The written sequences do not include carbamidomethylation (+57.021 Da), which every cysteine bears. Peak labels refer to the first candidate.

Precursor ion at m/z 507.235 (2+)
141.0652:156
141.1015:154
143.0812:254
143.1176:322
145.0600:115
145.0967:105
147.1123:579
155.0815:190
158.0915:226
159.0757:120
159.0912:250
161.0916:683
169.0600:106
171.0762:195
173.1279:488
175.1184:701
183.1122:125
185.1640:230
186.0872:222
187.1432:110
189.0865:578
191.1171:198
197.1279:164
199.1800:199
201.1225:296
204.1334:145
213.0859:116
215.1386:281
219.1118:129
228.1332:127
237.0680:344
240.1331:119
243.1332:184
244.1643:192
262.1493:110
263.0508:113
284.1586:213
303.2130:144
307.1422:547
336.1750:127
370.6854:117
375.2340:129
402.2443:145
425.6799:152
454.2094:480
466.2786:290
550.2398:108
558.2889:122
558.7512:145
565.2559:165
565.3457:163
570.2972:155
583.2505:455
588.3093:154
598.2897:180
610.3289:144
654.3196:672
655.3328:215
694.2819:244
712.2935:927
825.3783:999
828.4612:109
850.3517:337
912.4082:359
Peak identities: 147.11: y1; 307.14: y2; 454.21: y3; 583.25: y4; 712.29: y5; 825.38: y6; 912.41: y7; 189.09: b2; 694.28: y5-H2O; 171.08: b2-H2O; 284.16: b3-H2O; 161.09: a2
Likeliest peptide: TSLEEFCK - 99%
Modified residues: only the fixed ones | Elemental formula: C43H68N10O16S | Calculated monoisotopic mass: 1012.4535 Da | Matched intensity: 38% | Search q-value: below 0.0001 | Protein match: Helicase ATP-binding domain-containing protein (PTTT1_LOCUS40659, A0A8J9X5G1) | Order not shown by the fragments: none

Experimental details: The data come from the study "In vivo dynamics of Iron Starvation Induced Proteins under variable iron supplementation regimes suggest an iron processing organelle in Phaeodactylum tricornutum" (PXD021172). The sample was sourced from Phaeodactylum tricornutum. Conditions of this sample: material: cells. The proteins were cleaved with trypsin. Recorded on Q Exactive Plus.